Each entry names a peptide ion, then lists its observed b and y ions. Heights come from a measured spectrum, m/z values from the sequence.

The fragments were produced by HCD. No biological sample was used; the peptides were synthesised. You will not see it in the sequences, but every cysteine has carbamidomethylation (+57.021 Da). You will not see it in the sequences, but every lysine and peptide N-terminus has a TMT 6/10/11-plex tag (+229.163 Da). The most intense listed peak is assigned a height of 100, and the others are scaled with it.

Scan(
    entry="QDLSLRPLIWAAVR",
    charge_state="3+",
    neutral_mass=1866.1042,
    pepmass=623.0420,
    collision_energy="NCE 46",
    m_z=np.array([175.12,274.19,345.22,358.23,416.26,471.78,473.26,541.34,576.85,586.34,597.88,602.34,633.39,641.39,673.37,697.94,715.42,726.43,755.45,761.95,786.46,797.47,828.51,925.56,1081.66]),
    y=np.array([100,9,5,23,16,9,81,3,15,29,2,30,23,2,48,15,20,15,4,14,12,3,9,69,4]),
    ion=["y1","y2","y3","b1","y4","b6(2+)","b2","y9(2+)","b8(2+)","b3","y10(2+)","y5","b9(2+)","y11(2+)","b4","y12(2+)","y6","b10(2+)","y13(2+)","b11(2+)","b5","b12(2+)","y7","y8","y9"]
)

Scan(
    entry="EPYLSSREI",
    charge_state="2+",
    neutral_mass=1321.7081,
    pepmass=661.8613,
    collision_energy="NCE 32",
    m_z=np.array([359.21,531.79,596.31,619.33,732.41,964.51]),
    y=np.array([100,30,20,10,20,70]),
    ion=["b1","b7(2+)","b8(2+)","b3","b4","y8"]
)

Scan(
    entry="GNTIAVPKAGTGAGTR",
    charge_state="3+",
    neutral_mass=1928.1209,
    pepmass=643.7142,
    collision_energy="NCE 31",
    m_z=np.array([175.12,287.19,333.19,401.23,461.25,502.28,572.84,615.37,619.32,620.39,622.37,655.91,657.89,684.42,686.40,690.35,714.43,734.95,763.46,764.95,785.47,798.98,821.98,827.49,878.01,1047.61,1144.66,1243.73,1314.77]),
    y=np.array([22,5,2,5,2,11,100,15,8,19,42,12,15,5,42,9,9,5,4,7,41,9,5,8,23,2,28,2,3]),
    ion=["y1","b1","y3","b2","y5","b3","y10(2+)","b4","y7","b8(2+)","y11(2+)","b9(2+)","y12(2+)","b10(2+)","b5","y8","y13(2+)","b11(2+)","b12(2+)","y14(2+)","b6","b13(2+)","y15(2+)","b14(2+)","b15(2+)","y9","y10","y11","y12"]
)

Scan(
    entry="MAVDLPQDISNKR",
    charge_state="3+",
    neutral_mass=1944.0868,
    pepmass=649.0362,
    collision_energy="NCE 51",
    m_z=np.array([175.12,361.21,367.23,423.77,432.25,531.32,593.84,646.34,733.45,759.43,846.54,961.56,1186.67]),
    y=np.array([31,56,2,7,60,22,2,100,3,8,6,2,2]),
    ion=["y1","b1","y4(2+)","y5(2+)","b2","b3","y8(2+)","b4","y4","b5","y5","y6","y8"]
)

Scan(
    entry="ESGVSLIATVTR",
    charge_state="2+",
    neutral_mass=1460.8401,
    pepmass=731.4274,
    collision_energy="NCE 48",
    m_z=np.array([175.12,276.17,359.21,375.24,446.24,476.28,503.27,547.32,602.33,660.40,689.37,773.49,802.45,860.52,915.53,986.57,1016.61,1103.64]),
    y=np.array([68,13,39,7,16,9,45,8,48,4,100,4,55,6,14,8,5,11]),
    ion=["y1","y2","b1","y3","b2","y4","b3","y5","b4","y6","b5","y7","b6","y8","b7","b8","y10","y11"]
)

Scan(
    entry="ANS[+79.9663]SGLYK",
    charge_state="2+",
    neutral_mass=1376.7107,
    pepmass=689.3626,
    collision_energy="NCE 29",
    m_z=np.array([301.21,376.28,415.25,539.34,582.25,652.42,709.44,726.30,796.48,839.39,1002.45]),
    y=np.array([51,72,44,52,6,17,42,8,100,17,14]),
    ion=["b1","y1","b2","y2","b3","y3","y4","b5","y5","b6","b7"]
)

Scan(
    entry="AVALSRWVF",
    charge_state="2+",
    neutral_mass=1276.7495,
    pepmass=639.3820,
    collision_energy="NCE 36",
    m_z=np.array([166.09,265.15,301.21,400.28,414.27,471.31,507.31,556.84,584.40,607.34,671.43,694.37,807.45,827.53,878.49,977.56,1013.61]),
    y=np.array([14,13,49,47,100,53,38,44,62,8,32,13,16,6,42,57,3]),
    ion=["y1","y2","b1","b2","b6(2+)","b3","b7(2+)","b8(2+)","b4","y4","b5","y5","y6","b6","y7","y8","b7"]
)

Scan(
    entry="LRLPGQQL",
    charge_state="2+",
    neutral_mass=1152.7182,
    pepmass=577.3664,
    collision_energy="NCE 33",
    m_z=np.array([132.10,260.16,343.25,355.25,383.76,447.79,499.36,511.82,542.29,612.44,655.38,766.51,811.48,894.57,1022.63]),
    y=np.array([8,19,10,5,14,44,20,100,33,21,6,7,7,20,4]),
    ion=["y1","y2","b1","b4(2+)","b5(2+)","b6(2+)","b2","b7(2+)","y5","b3","y6","b5","y7","b6","b7"]
)